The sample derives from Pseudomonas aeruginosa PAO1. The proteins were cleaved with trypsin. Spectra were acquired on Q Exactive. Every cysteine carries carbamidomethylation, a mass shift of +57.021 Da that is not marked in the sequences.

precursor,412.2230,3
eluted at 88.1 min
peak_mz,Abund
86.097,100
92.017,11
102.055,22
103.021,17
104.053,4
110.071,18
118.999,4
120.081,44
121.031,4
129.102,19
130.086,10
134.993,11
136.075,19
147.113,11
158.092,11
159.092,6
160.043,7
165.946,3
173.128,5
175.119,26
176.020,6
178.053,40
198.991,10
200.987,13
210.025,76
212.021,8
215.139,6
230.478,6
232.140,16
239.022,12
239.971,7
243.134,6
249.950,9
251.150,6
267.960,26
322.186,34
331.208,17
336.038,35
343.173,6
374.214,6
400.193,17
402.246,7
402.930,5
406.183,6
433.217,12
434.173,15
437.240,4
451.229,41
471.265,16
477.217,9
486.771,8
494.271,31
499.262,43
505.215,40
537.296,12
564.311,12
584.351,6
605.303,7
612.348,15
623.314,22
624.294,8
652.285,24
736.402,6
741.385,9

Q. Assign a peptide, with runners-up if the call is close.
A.
* RADGVLEYVGR 99%

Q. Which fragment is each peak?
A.
- Imm-L/I, 86.10
- Imm-E, 102.06
- Imm-Y, 136.08
- y1-NH3, 158.09
- y1, 175.12
- y2, 232.14
- y3, 331.21
- b3, 343.17
- b4, 400.19
- a5, 471.27
- y4, 494.27
- b5, 499.26
- a6, 584.35
- y5-H2O, 605.30
- b6, 612.35
- y5, 623.31
- y6, 736.40
- b7, 741.39

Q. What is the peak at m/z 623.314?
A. Peak at m/z 623.314, assigned y5: the last 5 residues (EYVGR), charge 1+.

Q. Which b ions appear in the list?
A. b3, b4, b5, b6 and b7.

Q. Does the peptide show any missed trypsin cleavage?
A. The count is 1, after R1.